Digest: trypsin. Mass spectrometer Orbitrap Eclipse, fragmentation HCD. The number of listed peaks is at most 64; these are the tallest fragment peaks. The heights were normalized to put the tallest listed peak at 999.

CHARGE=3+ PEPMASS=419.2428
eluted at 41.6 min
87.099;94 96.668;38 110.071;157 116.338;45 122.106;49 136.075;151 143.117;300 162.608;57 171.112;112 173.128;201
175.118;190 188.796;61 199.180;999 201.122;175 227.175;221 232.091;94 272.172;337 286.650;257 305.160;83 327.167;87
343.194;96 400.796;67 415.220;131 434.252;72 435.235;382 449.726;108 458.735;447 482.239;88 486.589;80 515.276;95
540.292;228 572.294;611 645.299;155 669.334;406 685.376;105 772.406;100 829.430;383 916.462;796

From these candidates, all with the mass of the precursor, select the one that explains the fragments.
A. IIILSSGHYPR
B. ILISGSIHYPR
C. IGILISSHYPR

B - ILISGSIHYPR.

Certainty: very strong, 98%
Assignments:
imm(H): 110.071
imm(Y): 136.075
internal IS-CO: 173.128
y1: 175.118
a2: 199.180
internal IS: 201.122
b2: 227.175
internal SGS: 232.091
y2: 272.172
y4 2+: 286.650
y5 2+: 343.194
y7 2+: 415.220
y3: 435.235
y8-H2O 2+: 449.726
y8 2+: 458.735
y9 2+: 515.276
y4: 572.294
y5: 685.376
y6: 772.406
y7: 829.430
y8: 916.462